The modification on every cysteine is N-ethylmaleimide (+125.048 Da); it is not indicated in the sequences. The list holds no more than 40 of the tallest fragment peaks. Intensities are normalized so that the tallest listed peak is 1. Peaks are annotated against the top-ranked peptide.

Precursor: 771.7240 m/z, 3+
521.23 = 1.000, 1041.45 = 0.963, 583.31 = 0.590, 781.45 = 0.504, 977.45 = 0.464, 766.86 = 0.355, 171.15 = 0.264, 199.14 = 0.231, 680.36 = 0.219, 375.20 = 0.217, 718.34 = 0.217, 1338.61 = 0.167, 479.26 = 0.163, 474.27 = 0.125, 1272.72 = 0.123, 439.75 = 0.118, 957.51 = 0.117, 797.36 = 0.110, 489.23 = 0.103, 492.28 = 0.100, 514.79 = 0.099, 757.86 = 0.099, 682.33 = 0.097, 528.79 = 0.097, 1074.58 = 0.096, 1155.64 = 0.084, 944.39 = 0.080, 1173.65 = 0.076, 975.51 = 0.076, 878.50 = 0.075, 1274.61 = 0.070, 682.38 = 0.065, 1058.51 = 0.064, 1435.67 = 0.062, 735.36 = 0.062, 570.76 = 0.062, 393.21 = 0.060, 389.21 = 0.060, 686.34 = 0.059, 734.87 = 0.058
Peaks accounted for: {"682.33": "y5", "797.36": "y6", "944.39": "y7", "1041.45": "y8", "521.23": "y8++", "570.76": "y9++", "1338.61": "y11", "1435.67": "y12", "718.34": "y12++", "766.86": "y13++", "199.14": "b2", "682.38": "b6", "781.45": "b7", "878.50": "b8", "439.75": "b8++", "1173.65": "b11", "1272.72": "b12", "977.45": "y8-CH4SO", "489.23": "y8-CH4SO++", "1274.61": "y11-CH4SO", "686.34": "y12-CH4SO++", "734.87": "y13-CH4SO++", "757.86": "y13-H2O++", "1155.64": "b11-H2O", "171.15": "a2", "393.21": "internal PPPT", "492.28": "internal PPPTV", "583.31": "internal PKEEV", "680.36": "internal PKEEVP", "735.36": "y13-CH4SO++ 13C"}
First choice: VVPKEEVPPPTVPM[+15.9949]DYSWAR
P(correct): 0.99
Modified residues: oxidation on M14
Calculated mass: 2312.1511 Da
Explained intensity: 85%
Bonds covered: 10 of 19
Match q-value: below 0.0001
Precursor neutral mass: 2312.150 Da
Stretches of unproven order: P3-E6, P10-T11, Y16-R20

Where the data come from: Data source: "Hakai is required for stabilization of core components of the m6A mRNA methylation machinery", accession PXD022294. The sample was prepared from Drosophila melanogaster. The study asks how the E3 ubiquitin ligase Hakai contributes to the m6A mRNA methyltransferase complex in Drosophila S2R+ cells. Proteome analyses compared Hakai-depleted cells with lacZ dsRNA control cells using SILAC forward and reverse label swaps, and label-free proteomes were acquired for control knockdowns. Sample details: strain: S2R+; material: cells; genotype: control knockdown (lacZ dsRNA). Enzyme: trypsin. Note that the data were acquired on Q Exactive Plus with HCD fragmentation.